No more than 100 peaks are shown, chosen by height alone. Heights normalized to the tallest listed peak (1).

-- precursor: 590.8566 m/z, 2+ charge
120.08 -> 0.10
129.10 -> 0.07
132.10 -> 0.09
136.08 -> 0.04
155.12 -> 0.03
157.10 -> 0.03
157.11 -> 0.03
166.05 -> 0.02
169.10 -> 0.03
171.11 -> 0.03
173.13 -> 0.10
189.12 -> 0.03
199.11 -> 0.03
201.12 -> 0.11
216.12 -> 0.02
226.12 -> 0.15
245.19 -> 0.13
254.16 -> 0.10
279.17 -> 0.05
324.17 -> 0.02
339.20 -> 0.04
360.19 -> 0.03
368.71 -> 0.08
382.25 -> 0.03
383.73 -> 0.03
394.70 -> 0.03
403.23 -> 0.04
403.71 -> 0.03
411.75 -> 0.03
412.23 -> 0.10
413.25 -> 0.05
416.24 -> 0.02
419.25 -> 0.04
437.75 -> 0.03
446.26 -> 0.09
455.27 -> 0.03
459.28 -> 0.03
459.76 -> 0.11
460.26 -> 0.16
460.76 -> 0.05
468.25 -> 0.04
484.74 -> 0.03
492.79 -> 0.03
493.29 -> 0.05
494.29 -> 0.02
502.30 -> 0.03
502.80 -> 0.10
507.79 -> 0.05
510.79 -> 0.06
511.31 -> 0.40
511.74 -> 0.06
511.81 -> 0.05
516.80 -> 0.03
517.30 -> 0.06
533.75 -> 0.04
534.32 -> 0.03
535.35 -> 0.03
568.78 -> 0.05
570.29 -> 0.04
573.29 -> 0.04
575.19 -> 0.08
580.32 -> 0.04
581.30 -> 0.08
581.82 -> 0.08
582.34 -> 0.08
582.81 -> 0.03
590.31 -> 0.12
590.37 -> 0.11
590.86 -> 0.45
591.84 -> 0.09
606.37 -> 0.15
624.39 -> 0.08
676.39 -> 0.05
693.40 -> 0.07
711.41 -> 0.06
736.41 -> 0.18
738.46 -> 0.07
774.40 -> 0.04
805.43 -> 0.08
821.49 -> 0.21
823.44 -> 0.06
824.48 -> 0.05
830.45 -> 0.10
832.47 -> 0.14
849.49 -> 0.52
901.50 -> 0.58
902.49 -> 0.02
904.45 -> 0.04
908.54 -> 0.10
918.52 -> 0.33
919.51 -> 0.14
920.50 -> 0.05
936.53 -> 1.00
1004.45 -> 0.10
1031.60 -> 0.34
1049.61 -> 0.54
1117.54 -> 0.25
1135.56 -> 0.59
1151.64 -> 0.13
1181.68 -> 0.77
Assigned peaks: 132.10 y1 | 245.19 y2 | 254.16 b2 | 382.25 b3 | 736.41 b6 | 368.71 b6^2+ | 849.49 b7 | 936.53 b8 | 1049.61 b9 | 455.27 y8-H2O^2+ | 493.29 b4-H2O | 360.19 b6-NH3^2+ | 832.47 b7-NH3 | 918.52 b8-H2O | 919.51 b8-NH3 | 459.76 b8-H2O^2+ | 460.26 b8-NH3^2+ | 1031.60 b9-H2O | 516.80 b9-NH3^2+ | 582.34 prec-NH3^2+ | 173.13 internal-LS-CO | 201.12 internal-LS | 226.12 internal-PQ | 339.20 internal-PQL | 460.76 b8-NH3^2+ isotope | 494.29 b4-H2O isotope
Candidates:
  RPKEPQLSLL, 0.99
Modifications: none | Precursor error: +0.9 ppm | Bond coverage: 6 of 9 | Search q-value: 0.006 | Measured neutral mass: 1179.699 Da | Order not fixed by the main ion series: R1-P2, E4-Q6

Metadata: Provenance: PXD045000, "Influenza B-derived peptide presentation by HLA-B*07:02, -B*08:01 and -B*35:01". Source organism: Homo sapiens. Conditions of this sample: strain: C1R.B*07:02; material: B-lymphoblastoid cells; genotype: transfected with HLA-B*07:02; treatment: uninfected; extract: HLA class I peptides immunopurified with W6/32 antibody; fraction: pool 3. Peptides analyzed as is, no protease digest. Instrument | Q Exactive.